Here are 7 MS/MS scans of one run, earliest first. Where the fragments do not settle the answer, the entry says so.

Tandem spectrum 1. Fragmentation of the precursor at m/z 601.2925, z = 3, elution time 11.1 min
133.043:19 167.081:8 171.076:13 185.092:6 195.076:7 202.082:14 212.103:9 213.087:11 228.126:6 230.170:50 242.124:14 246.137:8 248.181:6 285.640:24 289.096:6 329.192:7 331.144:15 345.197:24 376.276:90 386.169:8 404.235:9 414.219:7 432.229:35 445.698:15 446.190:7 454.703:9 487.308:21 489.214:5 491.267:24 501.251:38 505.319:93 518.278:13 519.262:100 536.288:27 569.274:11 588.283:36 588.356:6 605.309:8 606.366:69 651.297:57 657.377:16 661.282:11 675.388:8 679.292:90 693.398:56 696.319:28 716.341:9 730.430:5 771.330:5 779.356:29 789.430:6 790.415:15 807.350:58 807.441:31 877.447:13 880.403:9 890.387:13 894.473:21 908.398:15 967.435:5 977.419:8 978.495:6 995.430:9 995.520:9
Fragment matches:
376.276	y1
505.319	y2
606.366	y3
693.398	y4
807.441	y5
894.473	y6
995.520	y7
345.197	b1
432.229	b2
519.262	b3
679.292	b4
807.350	b5
908.398	b6
995.430	b7
487.308	y2-H2O
588.356	y3-H2O
675.388	y4-H2O
789.430	y5-H2O
790.415	y5-NH3
877.447	y6-NH3
978.495	y7-NH3
414.219	b2-H2O
501.251	b3-H2O
661.282	b4-H2O
890.387	b6-H2O
977.419	b7-H2O
404.235	a2
491.267	a3
651.297	a4
779.356	a5
880.403	a6
967.435	a7
202.082	int. SN
289.096	int. C(+57.02)Q
133.043	imm(C(cam))
230.170	intact tag
Best match: (+229.16)-DSSC(+57.02)QTSNSTEK(+229.16) - confident, 99%
Modified residues: a TMT 6/10/11-plex tag on the N-terminus, carbamidomethylation on C4 and a TMT 6/10/11-plex tag on K12
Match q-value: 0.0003

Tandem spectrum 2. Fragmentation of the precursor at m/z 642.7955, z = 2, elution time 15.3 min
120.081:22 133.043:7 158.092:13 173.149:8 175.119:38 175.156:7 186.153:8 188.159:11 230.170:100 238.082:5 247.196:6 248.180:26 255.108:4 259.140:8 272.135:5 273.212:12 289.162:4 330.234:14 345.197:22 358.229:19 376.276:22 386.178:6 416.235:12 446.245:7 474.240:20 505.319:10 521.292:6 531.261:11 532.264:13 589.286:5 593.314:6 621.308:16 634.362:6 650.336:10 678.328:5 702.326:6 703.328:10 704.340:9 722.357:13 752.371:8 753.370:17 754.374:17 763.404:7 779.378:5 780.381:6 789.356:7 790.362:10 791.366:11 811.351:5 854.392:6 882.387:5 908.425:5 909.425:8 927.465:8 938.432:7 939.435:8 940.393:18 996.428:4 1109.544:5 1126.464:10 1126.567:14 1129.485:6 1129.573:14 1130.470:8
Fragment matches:
175.119	y1
289.162	y2
811.351	y6
940.393	y7
345.197	b1
474.240	b2
621.308	b3
722.357	b4
882.387	b5
996.428	b6
158.092	y1-NH3
272.135	y2-NH3
386.178	y3-NH3
704.340	b4-H2O
446.245	a2
593.314	a3
854.392	a5
120.081	imm(F)
133.043	imm(C(cam))
230.170	intact tag
Best match: (+229.16)-DEFTC(+57.02)NNR - confident, 99%
Modified residues: a TMT 6/10/11-plex tag on the N-terminus and carbamidomethylation on C5
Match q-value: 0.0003

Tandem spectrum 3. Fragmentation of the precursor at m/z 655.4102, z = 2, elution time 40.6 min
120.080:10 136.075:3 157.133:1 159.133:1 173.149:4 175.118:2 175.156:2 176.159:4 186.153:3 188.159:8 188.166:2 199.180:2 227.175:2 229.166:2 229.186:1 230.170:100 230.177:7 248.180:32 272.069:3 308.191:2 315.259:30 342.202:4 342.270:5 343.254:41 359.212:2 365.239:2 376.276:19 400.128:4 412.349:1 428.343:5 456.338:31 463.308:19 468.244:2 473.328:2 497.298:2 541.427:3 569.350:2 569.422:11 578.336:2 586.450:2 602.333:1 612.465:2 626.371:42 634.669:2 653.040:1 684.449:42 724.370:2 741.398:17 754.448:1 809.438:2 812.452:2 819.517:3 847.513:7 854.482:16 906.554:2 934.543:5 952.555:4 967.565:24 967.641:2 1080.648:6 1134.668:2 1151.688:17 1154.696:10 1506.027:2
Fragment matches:
376.276	y1
463.308	y2
626.371	y3
741.398	y4
854.482	y5
967.565	y6
343.254	b1
456.338	b2
569.422	b3
684.449	b4
847.513	b5
934.543	b6
724.370	y4-NH3
315.259	a1
428.343	a2
541.427	a3
819.517	a5
906.554	a6
199.180	int. LL-CO
227.175	int. LL
342.202	int. LLD
136.075	imm(Y)
230.170	intact tag
Best match: (+229.16)-ILLDYSK(+229.16) - likely, 75%

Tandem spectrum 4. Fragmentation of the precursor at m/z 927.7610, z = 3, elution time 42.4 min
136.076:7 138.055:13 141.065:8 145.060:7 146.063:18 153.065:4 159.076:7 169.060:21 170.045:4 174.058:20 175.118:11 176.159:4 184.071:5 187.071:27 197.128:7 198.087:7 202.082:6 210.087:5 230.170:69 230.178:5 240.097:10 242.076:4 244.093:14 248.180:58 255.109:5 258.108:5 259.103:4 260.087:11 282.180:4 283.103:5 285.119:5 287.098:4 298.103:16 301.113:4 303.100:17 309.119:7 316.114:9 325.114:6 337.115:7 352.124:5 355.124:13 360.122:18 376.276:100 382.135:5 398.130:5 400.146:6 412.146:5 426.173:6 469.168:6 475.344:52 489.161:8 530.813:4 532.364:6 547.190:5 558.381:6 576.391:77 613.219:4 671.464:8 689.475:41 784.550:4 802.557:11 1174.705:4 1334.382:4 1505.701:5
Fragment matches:
376.276	y1
475.344	y2
576.391	y3
689.475	y4
802.557	y5
174.058	b1
303.100	b2
360.122	b3
489.161	b4
558.381	y3-H2O
671.464	y4-H2O
784.550	y5-H2O
146.063	a1
141.065	int. GT-H2O
145.060	int. GS
159.076	int. GT
169.060	int. EG-H2O
184.071	int. GGS-H2O
187.071	int. EG
202.082	int. GGS
240.097	int. EQ-H2O
242.076	int. SGD-H2O
244.093	int. GEG
258.108	int. EQ
259.103	int. GGGS
260.087	int. SGD
287.098	int. GDGG
298.103	int. EGE-H2O
301.113	int. GEGG
316.114	int. EGE
230.170	intact tag
Best match: (+42.01)-MEGEGGGSGGAGTSGDSGDGGEQLLTVK(+229.16) - probable, 90%
Modified residues: acetylation on the N-terminus and a TMT 6/10/11-plex tag on K28
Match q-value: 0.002

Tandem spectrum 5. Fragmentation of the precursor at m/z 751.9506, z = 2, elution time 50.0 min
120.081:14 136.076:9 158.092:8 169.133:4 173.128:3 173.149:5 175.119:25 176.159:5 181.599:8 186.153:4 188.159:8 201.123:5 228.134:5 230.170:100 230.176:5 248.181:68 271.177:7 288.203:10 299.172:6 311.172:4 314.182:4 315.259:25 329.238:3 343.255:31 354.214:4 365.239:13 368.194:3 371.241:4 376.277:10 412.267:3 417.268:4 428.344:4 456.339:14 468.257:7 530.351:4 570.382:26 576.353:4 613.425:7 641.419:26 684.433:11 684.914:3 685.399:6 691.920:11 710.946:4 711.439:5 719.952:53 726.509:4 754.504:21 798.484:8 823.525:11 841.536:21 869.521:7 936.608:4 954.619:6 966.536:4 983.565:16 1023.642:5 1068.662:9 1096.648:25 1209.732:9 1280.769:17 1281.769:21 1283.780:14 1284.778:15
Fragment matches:
175.119	y1
288.203	y2
343.255	b1
456.339	b2
570.382	b3
641.419	b4
754.504	b5
841.536	b6
954.619	b7
1068.662	b8
158.092	y1-NH3
271.177	y2-NH3
371.241	y3-CH4SO
685.399	y6-CH4SO
798.484	y7-CH4SO
869.521	y8-CH4SO
983.565	y9-CH4SO
1096.648	y10-CH4SO
823.525	b6-H2O
936.608	b7-H2O
315.259	a1
428.344	a2
613.425	a4
726.509	a5
719.952	p-CH4SO++
299.172	int. LNA
230.170	intact tag
Best match: (+229.16)-LLNALSLNM(+15.99)IR - confident, 99%
Modified residues: a TMT 6/10/11-plex tag on the N-terminus and oxidation on M9
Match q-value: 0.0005

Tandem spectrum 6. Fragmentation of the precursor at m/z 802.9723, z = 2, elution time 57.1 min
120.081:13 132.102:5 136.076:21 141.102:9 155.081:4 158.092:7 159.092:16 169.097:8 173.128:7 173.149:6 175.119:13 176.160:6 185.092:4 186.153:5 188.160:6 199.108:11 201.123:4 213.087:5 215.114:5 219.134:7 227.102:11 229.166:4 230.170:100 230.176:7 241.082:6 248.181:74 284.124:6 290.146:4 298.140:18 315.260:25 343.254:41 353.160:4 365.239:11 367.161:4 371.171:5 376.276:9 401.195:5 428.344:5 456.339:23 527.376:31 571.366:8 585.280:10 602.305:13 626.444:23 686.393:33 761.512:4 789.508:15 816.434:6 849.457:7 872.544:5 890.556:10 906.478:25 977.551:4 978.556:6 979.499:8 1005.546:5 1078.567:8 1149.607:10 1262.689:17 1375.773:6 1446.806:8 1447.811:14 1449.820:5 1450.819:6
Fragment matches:
175.119	y1
602.305	y5
816.434	y7
979.499	y8
1078.567	y9
1149.607	y10
1262.689	y11
343.254	b1
456.339	b2
527.376	b3
626.444	b4
789.508	b5
890.556	b6
158.092	y1-NH3
215.114	y2-NH3
401.195	y3-NH3
585.280	y5-NH3
872.544	b6-H2O
315.260	a1
428.344	a2
761.512	a5
353.160	int. PSW-H2O
371.171	int. PSW
136.076	imm(Y)
159.092	imm(W)
230.170	intact tag
Best match: (+229.16)-LLAVYTLPSWGR - confident, 99%
Modified residues: a TMT 6/10/11-plex tag on the N-terminus
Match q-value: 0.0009

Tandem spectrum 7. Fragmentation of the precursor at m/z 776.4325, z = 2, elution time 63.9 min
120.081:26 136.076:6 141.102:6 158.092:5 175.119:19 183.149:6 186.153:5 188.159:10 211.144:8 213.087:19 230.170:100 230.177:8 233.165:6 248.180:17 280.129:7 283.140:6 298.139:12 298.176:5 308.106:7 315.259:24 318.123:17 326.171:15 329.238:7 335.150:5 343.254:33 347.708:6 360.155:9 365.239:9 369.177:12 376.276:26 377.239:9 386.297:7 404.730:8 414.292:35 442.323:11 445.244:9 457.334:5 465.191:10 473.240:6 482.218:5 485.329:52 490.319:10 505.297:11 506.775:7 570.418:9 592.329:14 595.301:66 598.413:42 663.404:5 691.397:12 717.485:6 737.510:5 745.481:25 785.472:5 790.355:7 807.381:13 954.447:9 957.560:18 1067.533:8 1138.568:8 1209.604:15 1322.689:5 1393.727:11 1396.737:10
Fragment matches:
175.119	y1
335.150	y2
482.218	y3
595.301	y4
807.381	y6
954.447	y7
1067.533	y8
1138.568	y9
1209.604	y10
343.254	b1
414.292	b2
485.329	b3
598.413	b4
745.481	b5
957.560	b7
158.092	y1-NH3
318.123	y2-NH3
465.191	y3-NH3
790.355	y6-NH3
315.259	a1
386.297	a2
457.334	a3
570.418	a4
717.485	a5
213.087	int. PD
308.106	int. FC(+57.02)
326.171	int. PDL
360.155	int. FPD
473.240	int. LFPD
120.081	imm(F)
230.170	intact tag
Best match: (+229.16)-LAALFPDLFC(+57.02)R - confident, 99%
Modified residues: a TMT 6/10/11-plex tag on the N-terminus and carbamidomethylation on C10
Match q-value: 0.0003

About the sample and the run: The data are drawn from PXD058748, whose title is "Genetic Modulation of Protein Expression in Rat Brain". Species of origin: Rattus norvegicus. The sample: material: whole brain. Protein cleavage by trypsin. Instrument and fragmentation method: Orbitrap Fusion, HCD.